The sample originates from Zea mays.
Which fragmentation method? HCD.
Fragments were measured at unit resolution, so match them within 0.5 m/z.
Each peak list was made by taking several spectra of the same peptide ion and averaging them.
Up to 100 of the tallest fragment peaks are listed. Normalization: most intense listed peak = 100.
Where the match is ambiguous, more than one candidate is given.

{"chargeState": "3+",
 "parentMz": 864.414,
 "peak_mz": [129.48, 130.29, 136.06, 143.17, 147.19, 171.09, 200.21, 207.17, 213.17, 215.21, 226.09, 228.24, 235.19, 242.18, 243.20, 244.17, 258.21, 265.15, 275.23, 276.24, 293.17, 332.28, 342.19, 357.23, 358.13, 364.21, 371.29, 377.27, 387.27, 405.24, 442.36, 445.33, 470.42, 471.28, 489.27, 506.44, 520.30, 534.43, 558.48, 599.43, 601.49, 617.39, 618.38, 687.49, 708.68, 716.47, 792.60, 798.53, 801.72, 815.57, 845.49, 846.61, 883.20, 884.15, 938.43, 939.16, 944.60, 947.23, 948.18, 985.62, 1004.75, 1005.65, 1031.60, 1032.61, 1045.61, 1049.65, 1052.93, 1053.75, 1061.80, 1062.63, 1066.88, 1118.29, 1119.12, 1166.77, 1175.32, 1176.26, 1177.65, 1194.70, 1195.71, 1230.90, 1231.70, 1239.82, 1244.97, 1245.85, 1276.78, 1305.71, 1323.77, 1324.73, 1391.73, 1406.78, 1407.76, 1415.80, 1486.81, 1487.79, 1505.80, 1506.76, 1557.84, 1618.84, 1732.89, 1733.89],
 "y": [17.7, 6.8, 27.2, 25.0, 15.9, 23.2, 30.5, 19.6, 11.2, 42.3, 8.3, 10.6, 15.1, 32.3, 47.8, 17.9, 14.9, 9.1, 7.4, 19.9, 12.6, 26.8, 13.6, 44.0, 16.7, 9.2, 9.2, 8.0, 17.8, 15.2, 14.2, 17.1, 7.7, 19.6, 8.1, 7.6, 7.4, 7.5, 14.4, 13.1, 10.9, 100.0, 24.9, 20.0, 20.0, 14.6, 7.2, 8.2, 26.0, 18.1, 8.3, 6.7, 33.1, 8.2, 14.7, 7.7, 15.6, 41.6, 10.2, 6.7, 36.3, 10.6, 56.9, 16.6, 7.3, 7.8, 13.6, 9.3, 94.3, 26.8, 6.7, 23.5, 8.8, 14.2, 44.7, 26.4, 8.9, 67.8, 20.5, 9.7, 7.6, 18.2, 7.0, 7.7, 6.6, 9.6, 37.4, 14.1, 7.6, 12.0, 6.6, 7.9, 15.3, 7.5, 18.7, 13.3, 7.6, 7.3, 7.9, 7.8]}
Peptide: IENINDQYWTLRAEEVPDEEK
How sure: 99%
Modified residues: none; Formula: C113H171N29O41; Monoisotopic mass: 2590.2187 Da
Interpreted peaks:
136.06,imm Y
147.19,y1
215.21,a2
243.20,b2
258.21,y2-H2O
276.24,y2
357.23,b3
387.27,y3-H2O
405.24,y3
442.36,a4
470.42,b4
520.30,y4
601.49,y10^2
617.39,y5
618.38,y5 iso1
708.68,y12^2
716.47,y6
792.60,y13-H2O^2
801.72,y13^2
845.49,y7
883.20,y14^2
947.23,y15^2
1004.75,y16^2
1045.61,y9
1061.80,y17^2
1118.29,y18^2
1175.32,y19^2
1239.82,y20^2
1415.80,y12